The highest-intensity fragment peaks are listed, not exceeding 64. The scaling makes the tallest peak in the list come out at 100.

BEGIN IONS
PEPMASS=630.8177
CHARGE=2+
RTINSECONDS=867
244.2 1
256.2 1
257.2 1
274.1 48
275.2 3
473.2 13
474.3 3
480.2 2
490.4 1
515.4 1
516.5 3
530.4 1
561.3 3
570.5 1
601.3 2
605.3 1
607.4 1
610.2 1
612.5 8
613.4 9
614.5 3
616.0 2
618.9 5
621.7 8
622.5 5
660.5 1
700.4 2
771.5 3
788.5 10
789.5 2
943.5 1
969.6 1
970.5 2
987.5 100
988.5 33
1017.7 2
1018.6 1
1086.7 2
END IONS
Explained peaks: 274.1 is y2+, 561.3 is y5+, 788.5 is y7+, 1017.7 is y9+, 244.2 is b2+, 473.2 is b4+, 601.3 is b5+, 700.4 is b6+, 987.5 is b9+, 1086.7 is b10+, 970.5 is b9-NH3+, 621.7 is prec-H2O++, 474.3 is b4+ iso1, 789.5 is y7+ iso1, 988.5 is b9+ iso1, 1018.6 is y9+ iso1
Peptide: SRNDQVATDVR
Reliability: 0.99
Not ruled out: n/a
Modified residues: none
Calculated monoisotopic mass: 1259.6218 Da
Error: -0.8 ppm
Bonds covered: 6 of 10
Measured neutral mass: 1259.621 Da
Residues the ladder does not order: S1-R2, N3-D4, A7-D9

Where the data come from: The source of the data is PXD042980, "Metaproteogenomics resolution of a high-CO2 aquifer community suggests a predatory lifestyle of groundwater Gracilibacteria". Recorded for this sample: organism: groundwater microbial community; material: filtered groundwater biomass; setting: high-CO2 cold-water geyser groundwater; extract: SDS protein extract, in-gel tryptic digest. Digestion: trypsin. For these measurements the instrument was LTQ Orbitrap Elite and fragmentation was done by CID. Expect fragment mass errors of up to 0.5 m/z.